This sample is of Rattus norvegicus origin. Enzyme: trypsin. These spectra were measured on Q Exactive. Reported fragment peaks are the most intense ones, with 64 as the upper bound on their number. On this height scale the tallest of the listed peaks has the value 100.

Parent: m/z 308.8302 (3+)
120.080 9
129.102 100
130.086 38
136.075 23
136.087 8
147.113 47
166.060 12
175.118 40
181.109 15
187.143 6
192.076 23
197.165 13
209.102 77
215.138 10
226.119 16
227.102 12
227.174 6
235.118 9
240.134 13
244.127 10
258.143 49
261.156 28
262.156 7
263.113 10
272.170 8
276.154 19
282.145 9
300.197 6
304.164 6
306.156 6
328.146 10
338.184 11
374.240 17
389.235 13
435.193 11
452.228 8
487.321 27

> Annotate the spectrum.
[(129.102, "y1-18"), (130.086, "y1-17"), (147.113, "y1"), (181.109, "a2"), (209.102, "b2"), (258.143, "y2-18"), (276.154, "y2"), (306.156, "b3"), (328.146, "int(PET)"), (389.235, "y3"), (435.193, "b4")]

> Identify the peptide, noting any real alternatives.
* AHPETLEK, probability 0.99

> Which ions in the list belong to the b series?
b2, b3 and b4.

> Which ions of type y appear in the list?
y1, y2 and y3.

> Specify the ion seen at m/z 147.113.
mz=147.113; ion=y1; description=the last residue (K), charge 1+

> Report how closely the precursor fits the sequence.
Taking 308.8310 as the calculated m/z, the error equals -2.7 ppm.